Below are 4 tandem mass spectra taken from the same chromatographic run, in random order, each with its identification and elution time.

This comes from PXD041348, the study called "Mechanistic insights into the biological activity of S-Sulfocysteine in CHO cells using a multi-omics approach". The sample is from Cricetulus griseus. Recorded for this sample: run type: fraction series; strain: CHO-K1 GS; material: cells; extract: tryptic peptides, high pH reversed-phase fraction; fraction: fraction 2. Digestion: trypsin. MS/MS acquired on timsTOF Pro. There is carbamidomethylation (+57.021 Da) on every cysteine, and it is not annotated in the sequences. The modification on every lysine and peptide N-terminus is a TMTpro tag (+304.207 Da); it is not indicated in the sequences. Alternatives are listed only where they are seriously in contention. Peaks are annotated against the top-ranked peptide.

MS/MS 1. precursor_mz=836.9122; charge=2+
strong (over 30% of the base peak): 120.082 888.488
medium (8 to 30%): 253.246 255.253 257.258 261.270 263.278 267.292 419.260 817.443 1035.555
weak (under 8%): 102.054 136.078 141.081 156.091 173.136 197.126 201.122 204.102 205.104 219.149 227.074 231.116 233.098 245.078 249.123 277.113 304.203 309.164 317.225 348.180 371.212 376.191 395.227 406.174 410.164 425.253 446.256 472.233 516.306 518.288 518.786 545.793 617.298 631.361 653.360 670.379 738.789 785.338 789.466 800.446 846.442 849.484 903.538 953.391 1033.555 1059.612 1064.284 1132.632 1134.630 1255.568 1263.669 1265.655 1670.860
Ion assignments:
* 785.338 = y6
* 419.260 = b1
* 516.306 = b2
* 670.379 = b4
* 817.443 = b5
* 888.488 = b6
* 1035.555 = b7
* 1134.630 = b8
* 1263.669 = b9
* 245.078 = y2-H2O
* 653.360 = b4-NH3
* 102.054 = imm(E)
* 120.082 = imm(F)
Matches: {"NPPGFAFVEFED": "near certain"}
RT (min): 157.2

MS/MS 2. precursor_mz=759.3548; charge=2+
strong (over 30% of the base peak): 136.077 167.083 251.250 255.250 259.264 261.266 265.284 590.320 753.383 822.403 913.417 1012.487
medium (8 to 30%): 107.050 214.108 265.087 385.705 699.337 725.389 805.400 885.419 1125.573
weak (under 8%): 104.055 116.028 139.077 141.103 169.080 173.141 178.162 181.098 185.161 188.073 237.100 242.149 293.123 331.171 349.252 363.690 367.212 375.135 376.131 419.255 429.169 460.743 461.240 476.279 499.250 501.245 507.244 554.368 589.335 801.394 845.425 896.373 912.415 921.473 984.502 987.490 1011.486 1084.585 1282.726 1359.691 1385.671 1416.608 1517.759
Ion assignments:
* 265.087 = y2
* 419.255 = b1
* 476.279 = b2
* 590.320 = b3
* 753.383 = b4
* 913.417 = b5
* 1012.487 = b6
* 1125.573 = b7
* 375.135 = y3-H2O
* 896.373 = b5-NH3
* 725.389 = a4
* 885.419 = a5
* 104.055 = imm(M)
* 136.077 = imm(Y)
Matches: {"NGNYCVLQMD": "near certain"}
RT (min): 108.2

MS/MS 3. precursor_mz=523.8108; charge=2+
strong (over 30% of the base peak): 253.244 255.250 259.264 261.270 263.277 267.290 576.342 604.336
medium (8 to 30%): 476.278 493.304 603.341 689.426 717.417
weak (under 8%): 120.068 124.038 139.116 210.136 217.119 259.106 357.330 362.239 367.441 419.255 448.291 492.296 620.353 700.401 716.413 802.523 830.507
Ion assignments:
* 217.119 = y2
* 362.239 = b1
* 419.255 = b2
* 476.278 = b3
* 604.336 = b4
* 717.417 = b5
* 830.507 = b6
* 700.401 = b5-NH3
* 448.291 = a3
* 576.342 = a4
* 689.426 = a5
Matches: {"GGGQIIPT": "near certain"}
RT (min): 88.6

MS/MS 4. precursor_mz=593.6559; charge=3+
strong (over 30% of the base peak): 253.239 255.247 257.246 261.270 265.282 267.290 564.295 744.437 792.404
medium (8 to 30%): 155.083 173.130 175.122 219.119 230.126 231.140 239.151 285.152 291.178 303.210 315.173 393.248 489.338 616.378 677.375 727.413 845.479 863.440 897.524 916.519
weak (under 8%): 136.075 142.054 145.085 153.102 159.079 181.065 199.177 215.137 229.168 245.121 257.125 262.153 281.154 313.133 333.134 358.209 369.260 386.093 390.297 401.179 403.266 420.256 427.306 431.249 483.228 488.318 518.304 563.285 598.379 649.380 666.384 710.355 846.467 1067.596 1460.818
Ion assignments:
* 175.122 = y1
* 262.153 = y2
* 488.318 = y4
* 616.378 = y5
* 744.437 = y6
* 845.479 = y7
* 916.519 = y8
* 564.295 = b3
* 677.375 = b4
* 792.404 = b5
* 863.440 = b6
* 245.121 = y2-NH3
* 358.209 = y3-NH3
* 727.413 = y6-NH3
* 431.249 = b2-H2O
* 649.380 = a4
Matches: {"GSDLDAATQQLLSR": "near certain"}
RT (min): 111.8